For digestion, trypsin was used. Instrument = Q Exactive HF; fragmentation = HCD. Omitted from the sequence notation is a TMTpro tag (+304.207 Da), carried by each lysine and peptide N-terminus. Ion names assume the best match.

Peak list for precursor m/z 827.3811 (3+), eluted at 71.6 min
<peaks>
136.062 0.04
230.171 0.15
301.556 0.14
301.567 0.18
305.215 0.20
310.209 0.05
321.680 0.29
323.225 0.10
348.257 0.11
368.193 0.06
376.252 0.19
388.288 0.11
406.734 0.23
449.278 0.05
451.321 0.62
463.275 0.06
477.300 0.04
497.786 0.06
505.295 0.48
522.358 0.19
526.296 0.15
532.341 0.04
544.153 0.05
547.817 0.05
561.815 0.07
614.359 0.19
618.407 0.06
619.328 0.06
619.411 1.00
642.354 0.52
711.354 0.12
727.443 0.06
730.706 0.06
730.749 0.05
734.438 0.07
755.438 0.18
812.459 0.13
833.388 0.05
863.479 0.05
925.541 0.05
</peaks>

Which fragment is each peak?
305.215 cleaved tag, 310.209 y3^2+, 321.680 b3^2+, 348.257 a1, 376.252 b1, 406.734 b5^2+, 451.321 y1, 463.275 b6^2+, 477.300 a2, 497.786 b7-98^2+, 505.295 b2, 522.358 y2, 526.296 b8-98^2+, 561.815 b9-98^2+, 614.359 a3, 619.328 b10-98^2+, 619.411 y3, 642.354 b3, 727.443 a4, 734.438 y4, 755.438 b4, 812.459 b5, 863.479 y5, 925.541 b6

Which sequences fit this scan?
AEHLGLS(ph)GADS(ph)DEDPAK (99%)

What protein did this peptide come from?
Protein cordon-bleu (Cobl, Q5NBX1), residues 262 to 278.

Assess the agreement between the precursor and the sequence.
The mass error is +2.0 ppm, as the calculated m/z is 827.3795.

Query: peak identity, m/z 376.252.
m/z 376.252 represents b1, namely the first residue (A), charge 1+.

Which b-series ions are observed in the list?
b1, b2, b3, b4, b5 and b6.